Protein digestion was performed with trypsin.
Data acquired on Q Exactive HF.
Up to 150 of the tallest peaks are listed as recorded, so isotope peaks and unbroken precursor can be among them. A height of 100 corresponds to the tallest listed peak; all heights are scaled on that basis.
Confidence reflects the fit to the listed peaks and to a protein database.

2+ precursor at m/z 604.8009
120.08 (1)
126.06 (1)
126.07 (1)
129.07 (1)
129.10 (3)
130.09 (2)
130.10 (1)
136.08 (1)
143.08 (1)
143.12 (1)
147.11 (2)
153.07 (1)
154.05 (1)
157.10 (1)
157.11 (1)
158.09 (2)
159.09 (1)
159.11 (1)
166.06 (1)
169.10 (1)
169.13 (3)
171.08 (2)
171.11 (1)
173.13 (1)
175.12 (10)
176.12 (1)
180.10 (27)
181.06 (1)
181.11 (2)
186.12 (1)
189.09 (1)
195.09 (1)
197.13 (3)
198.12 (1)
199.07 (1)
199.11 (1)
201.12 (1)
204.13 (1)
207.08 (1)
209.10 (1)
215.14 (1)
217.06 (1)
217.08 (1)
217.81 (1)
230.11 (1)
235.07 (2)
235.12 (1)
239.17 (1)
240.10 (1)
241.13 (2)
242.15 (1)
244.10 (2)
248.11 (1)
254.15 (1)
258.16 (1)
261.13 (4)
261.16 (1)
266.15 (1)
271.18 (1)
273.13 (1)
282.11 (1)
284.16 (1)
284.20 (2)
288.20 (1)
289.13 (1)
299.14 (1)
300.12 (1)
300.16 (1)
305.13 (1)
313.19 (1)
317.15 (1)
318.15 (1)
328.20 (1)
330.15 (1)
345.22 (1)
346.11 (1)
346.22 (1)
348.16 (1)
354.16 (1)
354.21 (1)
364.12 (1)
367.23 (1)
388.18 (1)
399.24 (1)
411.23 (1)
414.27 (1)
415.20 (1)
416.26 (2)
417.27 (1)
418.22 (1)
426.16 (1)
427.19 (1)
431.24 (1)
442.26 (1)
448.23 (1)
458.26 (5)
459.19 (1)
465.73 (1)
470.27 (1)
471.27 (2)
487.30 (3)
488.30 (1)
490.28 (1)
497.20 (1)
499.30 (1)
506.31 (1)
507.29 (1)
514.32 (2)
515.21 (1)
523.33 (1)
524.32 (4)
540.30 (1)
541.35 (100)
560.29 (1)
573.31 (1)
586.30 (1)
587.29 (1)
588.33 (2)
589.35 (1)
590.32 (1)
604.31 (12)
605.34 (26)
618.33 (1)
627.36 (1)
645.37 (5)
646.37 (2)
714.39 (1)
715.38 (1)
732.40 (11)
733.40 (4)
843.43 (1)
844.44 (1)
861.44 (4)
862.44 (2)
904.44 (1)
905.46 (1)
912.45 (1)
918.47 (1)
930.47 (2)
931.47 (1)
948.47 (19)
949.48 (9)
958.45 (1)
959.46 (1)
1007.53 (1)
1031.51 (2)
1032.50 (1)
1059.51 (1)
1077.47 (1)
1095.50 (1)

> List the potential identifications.
IM(ox)SESGTAAGIR 0.99

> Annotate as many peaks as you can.
y1-H2O 157.11
y1-NH3 158.09
y1 175.12
y1 13C 176.12
b2-CH4SO 197.13
GTA internal 230.11
AGI internal 242.15
b2 261.13
y2-NH3 271.18
b3-CH4SO 284.16
y2 288.20
AAGI internal 313.19
SGTA internal 317.15
y3-NH3 328.20
b3-H2O 330.15
y3 345.22
M(ox)SE-H2O internal 346.11
b3 348.16
M(ox)SE internal 364.12
y4-NH3 399.24
y4 416.26
y4 13C 417.27
b4-H2O 459.19
y10-H2O^2+ 465.73
y5-NH3 470.27
y5 487.30
y5 13C 488.30
y7-H2O 627.36
y7 645.37
y7 13C 646.37
y8-H2O 714.39
y8-NH3 715.38
y8 732.40
y8 13C 733.40
y9-H2O 843.43
y9-H2O 13C 844.44
y9 861.44
y9 13C 862.44
y10-H2O 930.47
y10-H2O 13C 931.47
y10 948.47
y10 13C 949.48
y11-CH4SO 1031.51